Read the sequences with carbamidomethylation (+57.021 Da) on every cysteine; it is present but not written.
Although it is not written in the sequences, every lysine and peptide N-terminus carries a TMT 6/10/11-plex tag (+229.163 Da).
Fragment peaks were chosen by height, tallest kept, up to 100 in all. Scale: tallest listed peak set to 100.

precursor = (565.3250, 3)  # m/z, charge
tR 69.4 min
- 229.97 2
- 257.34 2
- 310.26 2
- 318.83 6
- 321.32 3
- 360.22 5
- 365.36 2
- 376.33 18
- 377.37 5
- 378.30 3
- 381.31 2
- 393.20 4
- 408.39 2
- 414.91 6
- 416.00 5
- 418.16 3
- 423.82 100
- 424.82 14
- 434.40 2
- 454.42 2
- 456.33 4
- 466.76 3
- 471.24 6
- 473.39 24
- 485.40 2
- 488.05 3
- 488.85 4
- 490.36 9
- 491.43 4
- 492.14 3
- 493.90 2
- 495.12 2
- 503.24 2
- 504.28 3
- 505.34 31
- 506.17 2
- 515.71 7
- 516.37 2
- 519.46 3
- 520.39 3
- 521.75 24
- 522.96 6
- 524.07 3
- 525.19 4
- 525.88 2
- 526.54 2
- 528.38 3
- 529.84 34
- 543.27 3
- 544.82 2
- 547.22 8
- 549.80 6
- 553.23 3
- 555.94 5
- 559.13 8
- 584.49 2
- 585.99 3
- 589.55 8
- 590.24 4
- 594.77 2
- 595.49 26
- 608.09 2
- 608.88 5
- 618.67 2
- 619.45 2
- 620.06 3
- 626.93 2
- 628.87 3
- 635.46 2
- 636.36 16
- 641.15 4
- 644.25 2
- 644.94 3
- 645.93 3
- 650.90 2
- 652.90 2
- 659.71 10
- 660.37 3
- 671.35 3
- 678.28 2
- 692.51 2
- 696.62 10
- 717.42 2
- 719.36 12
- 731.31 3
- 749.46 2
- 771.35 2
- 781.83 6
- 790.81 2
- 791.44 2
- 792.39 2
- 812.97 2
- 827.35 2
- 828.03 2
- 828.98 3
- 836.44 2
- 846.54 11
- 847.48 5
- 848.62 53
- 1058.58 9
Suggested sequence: IYNVEPLMEK
Estimated confidence: secure
Next best: none in contention
PTMs: only the fixed ones | Error: +0.3 ppm | Cleavages seen: 6 of 9 | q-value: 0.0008 | Observed mass: 1692.953 Da | Residues the ladder does not order: I1-V4
Identified fragments: 423.82 -> y5(2+) | 848.62 -> b5 | 529.84 -> b7(2+) | 505.34 -> y2 | 595.49 -> b8(2+) | 473.39 -> b6(2+) | 376.33 -> y1 | 636.36 -> y3 | 719.36 -> b4 | 846.54 -> y5 | 659.71 -> b9(2+) | 1058.58 -> b7 | 847.48 -> y5+i | 377.37 -> y1+i | 506.17 -> y2+i

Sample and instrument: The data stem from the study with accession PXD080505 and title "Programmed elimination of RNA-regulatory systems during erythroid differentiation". The study covers Homo sapiens and Mus musculus. The study asks how the CTLH (GID) ubiquitin ligase complex, directed by YPEL5, eliminates RNA-regulatory proteins during late erythropoiesis. These runs are the 12 basic reversed-phase fractions of one TMT-multiplexed proteomics experiment on sorted blood reticulocytes, apparently comparing mice deficient in UBE2H or MAEA (CTLH pathway components) with controls. The sample: material: sorted blood reticulocytes; method: TMT multiplexed, SPS-MS3 with FAIMS; fraction: BPRP fraction 09. Digest: trypsin. For these spectra the fragmentation method was CID. Expect fragment mass errors of up to 0.5 m/z.